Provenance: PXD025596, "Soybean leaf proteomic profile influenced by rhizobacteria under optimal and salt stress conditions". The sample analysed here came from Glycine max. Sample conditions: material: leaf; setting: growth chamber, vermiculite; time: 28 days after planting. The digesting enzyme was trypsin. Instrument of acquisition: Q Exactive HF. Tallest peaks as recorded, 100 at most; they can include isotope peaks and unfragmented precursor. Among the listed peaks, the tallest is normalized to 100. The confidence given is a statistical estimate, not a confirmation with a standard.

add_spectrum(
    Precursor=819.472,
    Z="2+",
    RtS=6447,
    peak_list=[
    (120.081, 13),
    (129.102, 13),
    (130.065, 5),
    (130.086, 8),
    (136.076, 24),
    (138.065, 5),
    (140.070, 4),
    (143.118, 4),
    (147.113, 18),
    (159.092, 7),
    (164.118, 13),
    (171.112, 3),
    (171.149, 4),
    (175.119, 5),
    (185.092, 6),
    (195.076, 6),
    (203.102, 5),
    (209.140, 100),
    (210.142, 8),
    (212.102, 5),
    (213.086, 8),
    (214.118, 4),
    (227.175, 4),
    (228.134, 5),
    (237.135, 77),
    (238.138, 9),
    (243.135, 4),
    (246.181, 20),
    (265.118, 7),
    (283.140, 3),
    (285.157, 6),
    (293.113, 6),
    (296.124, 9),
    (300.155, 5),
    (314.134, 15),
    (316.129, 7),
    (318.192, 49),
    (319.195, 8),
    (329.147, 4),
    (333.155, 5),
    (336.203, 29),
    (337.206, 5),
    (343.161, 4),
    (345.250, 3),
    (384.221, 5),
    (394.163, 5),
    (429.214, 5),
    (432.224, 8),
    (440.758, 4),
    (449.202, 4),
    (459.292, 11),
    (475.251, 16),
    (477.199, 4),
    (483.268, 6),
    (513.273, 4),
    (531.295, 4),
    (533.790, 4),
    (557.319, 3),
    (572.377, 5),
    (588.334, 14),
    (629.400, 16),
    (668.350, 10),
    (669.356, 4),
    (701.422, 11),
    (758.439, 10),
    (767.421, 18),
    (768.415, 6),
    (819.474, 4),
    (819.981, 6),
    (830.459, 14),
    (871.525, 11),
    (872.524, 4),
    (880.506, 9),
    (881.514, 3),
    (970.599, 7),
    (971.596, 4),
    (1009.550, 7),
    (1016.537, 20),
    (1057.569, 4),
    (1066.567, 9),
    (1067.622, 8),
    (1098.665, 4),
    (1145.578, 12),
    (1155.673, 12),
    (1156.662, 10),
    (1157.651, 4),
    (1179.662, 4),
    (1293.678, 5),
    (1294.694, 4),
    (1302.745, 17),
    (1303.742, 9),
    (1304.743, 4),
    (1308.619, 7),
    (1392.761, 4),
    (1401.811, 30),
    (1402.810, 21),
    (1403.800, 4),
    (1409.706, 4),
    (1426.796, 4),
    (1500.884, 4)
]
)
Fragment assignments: y1 147.113, y2 246.181, y3 345.250, y4 459.292, y5 572.377, y6 629.400, y7 758.439, y8 871.525, y9 970.599, y10 1098.665, y11 1155.673, y12 1302.745, y13 1401.811, y14 1500.884, b2 237.135, b3 336.203, b4 483.268, b6 668.350, b7 767.421, b7 2+ 384.221, b8 880.506, b8 2+ 440.758, b9 1009.550, b10 1066.567, b10 2+ 533.790, b11 1179.662, b12 1293.678, b13 1392.761, y1-H2O 129.102, y1-NH3 130.086, b3-H2O 318.192, a2 209.140, parent 2+ 819.474, internal GL-CO 143.118, internal GL 171.112, internal NV 214.118, internal QV 228.134, internal IE 243.135, internal GQV 285.157, internal IEG 300.155, internal FGQ 333.155, internal VFGQ 432.224, imm(F) 120.081, a2 13C 210.142, b2 13C 238.138, b3-H2O 13C 319.195, b3 13C 337.206, b6 13C 669.356, parent 2+ 13C 819.981, y8 13C 872.524, b8 13C 881.514, y9 13C 971.596, y12 13C 1303.742, y12 13C2 1304.743, y13 13C 1402.810
Call: HVVFGQVIEGLNVVK (confidence 99%)
Mods: none; Formula: C76H124N20O20; Monoisotopic mass: 1636.9301 Da; Share of listed intensity explained: 67%; Bonds covered: 14 of 14; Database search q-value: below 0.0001; Source protein: Peptidyl-prolyl cis-trans isomerase 1 (Cyp1, Q8W171); Protein positions: 133-147; Taxon: Glycine max